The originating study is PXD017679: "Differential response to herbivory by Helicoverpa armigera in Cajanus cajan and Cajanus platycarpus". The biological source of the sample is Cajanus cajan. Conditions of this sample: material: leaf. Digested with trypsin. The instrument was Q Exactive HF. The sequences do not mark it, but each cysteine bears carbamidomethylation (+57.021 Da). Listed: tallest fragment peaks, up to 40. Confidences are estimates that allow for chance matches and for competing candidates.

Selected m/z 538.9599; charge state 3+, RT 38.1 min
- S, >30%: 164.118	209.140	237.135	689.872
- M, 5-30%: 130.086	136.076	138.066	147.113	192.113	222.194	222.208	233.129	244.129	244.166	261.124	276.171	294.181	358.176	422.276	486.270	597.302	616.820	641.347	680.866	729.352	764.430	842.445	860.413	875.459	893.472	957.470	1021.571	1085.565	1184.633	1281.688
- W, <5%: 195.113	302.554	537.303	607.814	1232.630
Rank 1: HVPPYKENIDKFK
P(correct): 0.99
PTMs: none; Error: +0.8 ppm; Matched intensity: 74%; Backbone bonds with an ion: 10 of 12; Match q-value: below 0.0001
Annotation: {"147.113": "y1", "294.181": "y2", "422.276": "y3", "537.303": "y4", "764.430": "y6", "893.472": "y7", "1021.571": "y8", "1184.633": "y9", "1281.688": "y10", "641.347": "y10++", "689.872": "y11++", "237.135": "b2", "597.302": "b10++", "130.086": "y1-NH3", "276.171": "y2-H2O", "875.459": "y7-H2O", "680.866": "y11-H2O++", "209.140": "a2", "195.113": "internal-PP", "233.129": "internal-PY-CO", "244.129": "internal-DK", "261.124": "internal-PY", "358.176": "internal-PPY", "486.270": "internal-PPYK", "729.352": "internal-PPYKEN", "136.076": "imm Y"}